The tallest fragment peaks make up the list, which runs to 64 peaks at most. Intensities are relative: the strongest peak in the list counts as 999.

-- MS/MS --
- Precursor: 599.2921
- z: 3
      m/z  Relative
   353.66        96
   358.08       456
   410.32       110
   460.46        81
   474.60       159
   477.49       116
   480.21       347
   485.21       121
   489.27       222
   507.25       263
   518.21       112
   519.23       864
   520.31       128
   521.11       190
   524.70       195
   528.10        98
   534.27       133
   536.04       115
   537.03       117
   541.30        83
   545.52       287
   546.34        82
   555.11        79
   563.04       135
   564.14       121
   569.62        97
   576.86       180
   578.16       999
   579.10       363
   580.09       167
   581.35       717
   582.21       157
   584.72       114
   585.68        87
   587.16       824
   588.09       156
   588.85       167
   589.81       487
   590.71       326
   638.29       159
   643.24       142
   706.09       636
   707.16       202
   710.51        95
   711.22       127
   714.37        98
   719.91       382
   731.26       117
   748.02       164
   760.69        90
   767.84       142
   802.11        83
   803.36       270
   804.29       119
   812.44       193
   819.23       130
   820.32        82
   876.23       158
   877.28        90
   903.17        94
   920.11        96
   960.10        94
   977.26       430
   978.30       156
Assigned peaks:
y(4)	358.08
y(5)	521.11
y(6)	578.16
y(7)	706.09
y(9)	876.23
y(11)^2+	524.70
y(12)^2+	581.35
y(16)^2+	812.44
b(5)	563.04
b(11)^2+	545.52
b(13)^2+	638.29
b(14)^2+	719.91
b(10)-18^2+ or y(10)-18^2+	480.21
y(10)^2+ or b(10)^2+	489.27
b(8) or y(8)	819.23
b(10) or y(10)	977.26
y(6) 13C	579.10
y(7) 13C	707.16
y(9) 13C	877.28
Peptide: TAENFANATGLQGYPGGK (confidence 99%)
Chemical formula: C78H118N22O27; Monoisotopic mass: 1794.8537 Da; Precursor error: +0.4 ppm; Explained intensity: 45%; Cleavages seen: 9 of 17; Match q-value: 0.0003; Taxon: Ceratopteris richardii; Order taken from the database: T1-A2, E3-F5, A8-T9, G10-L11, P15-K18

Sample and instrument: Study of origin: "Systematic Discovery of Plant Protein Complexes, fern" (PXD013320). Source species: Ceratopteris richardii. Sample conditions: run type: fraction series; material: frond extract; extract: native extract, size exclusion chromatography. Digestion of the proteins employed trypsin. The mass spectrometer was Orbitrap Fusion. Fragment m/z values are accurate only to about 0.5.